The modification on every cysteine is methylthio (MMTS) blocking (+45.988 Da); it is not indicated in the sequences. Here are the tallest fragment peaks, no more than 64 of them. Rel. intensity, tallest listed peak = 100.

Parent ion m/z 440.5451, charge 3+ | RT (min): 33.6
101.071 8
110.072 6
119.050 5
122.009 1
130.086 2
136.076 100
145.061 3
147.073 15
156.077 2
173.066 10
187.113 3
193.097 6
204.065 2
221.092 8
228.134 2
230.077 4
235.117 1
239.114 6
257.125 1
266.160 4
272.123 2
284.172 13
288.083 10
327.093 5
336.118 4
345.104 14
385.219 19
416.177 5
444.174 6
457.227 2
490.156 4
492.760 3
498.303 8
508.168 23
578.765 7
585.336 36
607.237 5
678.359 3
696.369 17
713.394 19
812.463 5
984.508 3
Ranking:
- YGDGDVQSITHK 99%
Mods: none; Chemical formula: C56H86N16O21; Mass error: -1.4 ppm; Bonds covered: 8 of 11; Order taken from the database: Y1-G2, G4-D5, H11-K12
Fragment annotation:
101.071 8 imm Q
110.072 6 imm H
119.050 5 none
122.009 1 none
130.086 2 y1-NH3+
136.076 100 imm Y
145.061 3 none
147.073 15 none
156.077 2 none
173.066 10 none
187.113 3 none
193.097 6 a2+
204.065 2 none
221.092 8 b2+
228.134 2 internal VQ
230.077 4 internal GDG
235.117 1 none
239.114 6 internal TH
257.125 1 none
266.160 4 y2-H2O+
272.123 2 internal GDV
284.172 13 y2+
288.083 10 internal DGD
327.093 5 none
336.118 4 b3+
345.104 14 internal GDGD
385.219 19 y3+
416.177 5 none
444.174 6 none
457.227 2 none
490.156 4 b5-H2O+
492.760 3 y9++
498.303 8 y4+
508.168 23 b5+
578.765 7 none
585.336 36 y5+
607.237 5 b6+
678.359 3 none
696.369 17 y6-NH3+
713.394 19 y6+
812.463 5 y7+
984.508 3 y9+

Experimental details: The sample under study is from Paramecium triaurelia. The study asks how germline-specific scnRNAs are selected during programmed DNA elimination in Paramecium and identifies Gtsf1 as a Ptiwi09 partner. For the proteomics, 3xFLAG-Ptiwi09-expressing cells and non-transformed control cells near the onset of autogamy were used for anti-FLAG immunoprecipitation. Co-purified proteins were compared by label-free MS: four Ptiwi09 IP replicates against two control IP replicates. Conditions of this sample: strain: 51; material: whole cells; time: about 1.5 h before onset of autogamy; extract: anti-FLAG immunoprecipitation. The peptides come from proteins digested with trypsin. The data come from LTQ Orbitrap Elite.